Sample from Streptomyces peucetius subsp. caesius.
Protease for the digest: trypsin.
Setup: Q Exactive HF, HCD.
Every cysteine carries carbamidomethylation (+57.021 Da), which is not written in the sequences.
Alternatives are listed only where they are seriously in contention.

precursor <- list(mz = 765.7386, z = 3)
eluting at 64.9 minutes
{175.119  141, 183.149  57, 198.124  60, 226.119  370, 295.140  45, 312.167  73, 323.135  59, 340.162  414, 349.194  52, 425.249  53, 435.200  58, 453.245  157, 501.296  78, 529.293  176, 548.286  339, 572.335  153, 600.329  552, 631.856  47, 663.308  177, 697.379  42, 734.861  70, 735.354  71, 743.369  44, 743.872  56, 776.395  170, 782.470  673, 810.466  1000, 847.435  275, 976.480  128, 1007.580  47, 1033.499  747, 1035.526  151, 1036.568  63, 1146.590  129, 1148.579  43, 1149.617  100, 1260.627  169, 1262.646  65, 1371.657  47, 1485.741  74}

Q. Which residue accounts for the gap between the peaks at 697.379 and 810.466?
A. Subtraction gives 113.087, which matches the residue mass of leucine or isoleucine (L/I) (113.084).

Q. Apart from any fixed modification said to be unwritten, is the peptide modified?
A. Nope.

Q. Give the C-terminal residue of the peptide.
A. R, arginine.

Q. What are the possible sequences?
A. RAMGIAPLPQNLGEAIDLMER (0.99)

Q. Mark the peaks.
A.
175.119 → y1
198.124 → int. PQ-28
226.119 → int. PQ
340.162 → int. PQN
349.194 → b7^2+
435.200 → y3
453.245 → int. LPQN
501.296 → a5
529.293 → b5
548.286 → y4
572.335 → a6
600.329 → b6
631.856 → b12^2+
663.308 → y5
697.379 → b7
734.861 → y13-17^2+
743.369 → y13^2+
743.872 → y13^2+ M+1
776.395 → y6
782.470 → a8
810.466 → b8
847.435 → y7
976.480 → y8
1033.499 → y9
1146.590 → y10
1149.617 → b11
1260.627 → y11
1371.657 → y12-17
1485.741 → y13

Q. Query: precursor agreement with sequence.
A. Error in ppm: +2.8 (calculated m/z 765.7364).

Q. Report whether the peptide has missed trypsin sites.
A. Missed after R1; count 1.

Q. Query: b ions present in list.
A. b5, b6, b7, b8, b11 and b12.